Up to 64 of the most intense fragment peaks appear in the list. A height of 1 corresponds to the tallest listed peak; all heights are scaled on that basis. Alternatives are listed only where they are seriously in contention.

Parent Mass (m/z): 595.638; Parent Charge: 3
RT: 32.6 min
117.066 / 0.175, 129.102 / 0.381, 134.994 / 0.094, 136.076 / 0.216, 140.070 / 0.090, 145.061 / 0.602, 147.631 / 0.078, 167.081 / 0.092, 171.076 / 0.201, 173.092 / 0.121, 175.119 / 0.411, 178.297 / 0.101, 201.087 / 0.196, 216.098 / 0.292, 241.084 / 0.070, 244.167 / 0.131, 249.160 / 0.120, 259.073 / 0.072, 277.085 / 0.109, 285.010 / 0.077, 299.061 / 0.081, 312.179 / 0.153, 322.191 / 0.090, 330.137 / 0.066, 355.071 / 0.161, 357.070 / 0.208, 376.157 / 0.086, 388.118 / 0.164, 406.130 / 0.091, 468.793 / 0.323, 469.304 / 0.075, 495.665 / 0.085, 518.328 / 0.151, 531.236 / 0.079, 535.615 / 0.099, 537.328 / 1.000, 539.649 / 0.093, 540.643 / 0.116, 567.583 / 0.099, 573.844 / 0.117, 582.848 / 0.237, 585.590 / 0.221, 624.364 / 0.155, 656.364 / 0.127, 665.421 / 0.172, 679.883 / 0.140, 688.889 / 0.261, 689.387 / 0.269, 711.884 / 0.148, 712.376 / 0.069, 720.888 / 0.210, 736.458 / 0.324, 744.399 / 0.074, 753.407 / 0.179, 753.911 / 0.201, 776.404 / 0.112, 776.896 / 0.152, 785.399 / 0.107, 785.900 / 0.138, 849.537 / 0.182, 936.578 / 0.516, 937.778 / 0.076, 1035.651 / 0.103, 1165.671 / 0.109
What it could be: {"SGAEEM(ox)EVSLAKPKHR": "99%"}
Chemical formula: C74H125N23O26S
Calculated monoisotopic mass: 1783.8887 Da
Matched intensity: 69%
Bonds covered: 13 of 15
Source protein: RAC-alpha serine/threonine-protein kinase (AKT1, P31749)
Position in protein: 129-144
Protein's organism: Homo sapiens
Measured neutral mass: 1783.892 Da
Specificity: one end was not made by the enzyme
Labelled peaks: 117.07 is a2, 145.06 is b2, 173.09 is internal-AE-CO, 175.12 is y1, 201.09 is internal-AE, 216.10 is b3, 259.07 is internal-EM(ox)-H2O, 277.09 is internal-EM(ox), 312.18 is y2, 376.16 is internal-M(ox)EV, 388.12 is internal-EEM(ox)-H2O, 406.13 is internal-EEM(ox), 468.79 is y8^2+, 518.33 is y9^2+, 537.33 is y4, 573.84 is y10-H2O^2+, 582.85 is y10^2+, 624.36 is y11-CH4SO^2+, 656.36 is y11^2+, 665.42 is y5, 688.89 is y12-CH4SO^2+, 689.39 is y12-CH4SO^2+ isotope, 711.88 is y12-H2O^2+, 712.38 is y12-NH3^2+, 720.89 is y12^2+, 736.46 is y6, 753.41 is y13-CH4SO^2+, 753.91 is y13-CH4SO^2+ isotope, 776.40 is y13-H2O^2+, 776.90 is y13-NH3^2+, 785.40 is y13^2+, 785.90 is y13^2+ isotope, 849.54 is y7, 936.58 is y8, 1035.65 is y9

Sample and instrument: The sample under study is from Homo sapiens. Experimental condition: strain: HEK293T; material: cells; genotype: HA-AKT1 overexpression; time: 48 h post transfection; extract: HA immunoprecipitation, AKT1 gel band. Proteins were proteolysed with trypsin. Setup: Orbitrap Fusion Lumos, HCD.